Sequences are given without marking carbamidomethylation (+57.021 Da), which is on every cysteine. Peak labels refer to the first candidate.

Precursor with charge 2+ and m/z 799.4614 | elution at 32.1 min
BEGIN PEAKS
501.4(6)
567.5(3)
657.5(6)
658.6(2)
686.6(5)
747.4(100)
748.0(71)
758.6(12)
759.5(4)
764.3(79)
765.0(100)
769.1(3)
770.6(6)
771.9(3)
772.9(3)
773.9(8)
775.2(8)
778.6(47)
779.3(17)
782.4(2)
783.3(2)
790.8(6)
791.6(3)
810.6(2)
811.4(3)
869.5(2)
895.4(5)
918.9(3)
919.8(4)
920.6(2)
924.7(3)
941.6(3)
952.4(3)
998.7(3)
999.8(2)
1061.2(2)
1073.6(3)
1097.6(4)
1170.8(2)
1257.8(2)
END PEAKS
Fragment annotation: 501.4 (y5); 657.5 (y7); 770.6 (y8); 1170.8 (y12); 1257.8 (y13); 686.6 (y14²⁺); 941.6 (b9); 1097.6 (b11); 811.4 (b8-NH3); 658.6 (y7+i)
Top hit: ILNSGDEVIGVGILAK
ID confidence: 0.90
Calculated mass: 1596.9087 Da
Precursor error: -0.3 ppm
Explained intensity: 8%
Cleavages seen: 6 of 15
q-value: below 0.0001
Observed mass: 1596.908 Da
Order not fixed by the main ion series: G5-V8, G10-V11, G12-K16

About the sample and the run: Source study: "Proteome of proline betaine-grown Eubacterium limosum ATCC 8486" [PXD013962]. The analysed material came from Eubacterium limosum. Enzymatic digestion was performed using trypsin. Run on Orbitrap Fusion. Fragment masses are of low resolution, good to about 0.5 m/z.